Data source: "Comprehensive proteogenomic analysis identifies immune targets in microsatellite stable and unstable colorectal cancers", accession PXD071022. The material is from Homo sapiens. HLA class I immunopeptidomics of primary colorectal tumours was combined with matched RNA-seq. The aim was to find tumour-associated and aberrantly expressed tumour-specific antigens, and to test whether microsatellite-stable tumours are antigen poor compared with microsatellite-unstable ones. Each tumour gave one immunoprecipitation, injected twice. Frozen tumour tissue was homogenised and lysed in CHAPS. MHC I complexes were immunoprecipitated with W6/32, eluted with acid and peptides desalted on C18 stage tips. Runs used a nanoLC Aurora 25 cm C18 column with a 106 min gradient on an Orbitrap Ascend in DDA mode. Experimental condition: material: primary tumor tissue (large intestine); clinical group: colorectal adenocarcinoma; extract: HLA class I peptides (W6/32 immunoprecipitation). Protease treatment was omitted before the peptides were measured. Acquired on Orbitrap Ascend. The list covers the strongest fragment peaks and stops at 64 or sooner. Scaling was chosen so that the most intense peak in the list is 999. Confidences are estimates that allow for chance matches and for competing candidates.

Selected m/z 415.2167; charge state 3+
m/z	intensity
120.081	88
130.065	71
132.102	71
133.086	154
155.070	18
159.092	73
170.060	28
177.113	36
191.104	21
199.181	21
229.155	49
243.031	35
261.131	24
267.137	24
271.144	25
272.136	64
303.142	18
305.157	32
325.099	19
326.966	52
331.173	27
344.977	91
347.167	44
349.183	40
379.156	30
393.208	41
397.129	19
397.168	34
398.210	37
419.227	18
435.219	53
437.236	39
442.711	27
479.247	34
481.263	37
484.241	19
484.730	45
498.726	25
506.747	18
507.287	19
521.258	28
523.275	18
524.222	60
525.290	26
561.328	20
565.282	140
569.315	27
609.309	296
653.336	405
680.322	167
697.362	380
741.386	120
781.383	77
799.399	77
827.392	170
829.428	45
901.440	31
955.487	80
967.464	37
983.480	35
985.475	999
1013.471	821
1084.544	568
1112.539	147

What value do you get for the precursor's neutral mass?
Neutral mass = 3 × (m/z − 1.00728) = 1242.628 Da.

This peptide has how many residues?
9 residues long.

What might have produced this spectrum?
RDHDRFWVL
Reliability: 0.99

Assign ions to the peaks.
120.08 is imm(F), 132.10 is y1, 159.09 is imm(W), 272.14 is b2, 498.73 is b7-NH3++, 524.22 is b4, 680.32 is b5, 799.40 is a6, 827.39 is b6, 955.49 is y7-NH3, 985.48 is a7, 1013.47 is b7, 1084.54 is a8, 1112.54 is b8

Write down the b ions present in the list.
b2, b4, b5, b6, b7 and b8.

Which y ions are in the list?
y1.

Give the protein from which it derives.
Coatomer subunit alpha (COPA, P53621), residues 289 to 297.

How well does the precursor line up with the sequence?
A theoretical m/z of 415.2159 puts the error at +2.0 ppm.